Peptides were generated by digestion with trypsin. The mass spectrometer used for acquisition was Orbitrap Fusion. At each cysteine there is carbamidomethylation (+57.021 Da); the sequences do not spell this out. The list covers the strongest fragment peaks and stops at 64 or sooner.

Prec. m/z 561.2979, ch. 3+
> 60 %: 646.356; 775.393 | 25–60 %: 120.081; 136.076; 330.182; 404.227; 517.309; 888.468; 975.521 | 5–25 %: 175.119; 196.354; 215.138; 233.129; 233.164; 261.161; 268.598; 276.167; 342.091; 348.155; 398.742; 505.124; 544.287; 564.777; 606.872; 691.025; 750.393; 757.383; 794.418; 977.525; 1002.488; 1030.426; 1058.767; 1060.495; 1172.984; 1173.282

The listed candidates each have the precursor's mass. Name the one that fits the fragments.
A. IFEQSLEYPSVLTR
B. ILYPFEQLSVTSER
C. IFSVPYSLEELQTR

C

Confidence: very strong, 99%
Peak identities:
mz,ion
120.081,immonium F
136.076,immonium Y
175.119,y1
233.164,a2
261.161,b2
276.167,y2
330.182,b3-H2O
348.155,int(PYS)
404.227,y3
517.309,y4
646.356,y5
757.383,y6-H2O
775.393,y6
794.418,b7
888.468,y7
975.521,y8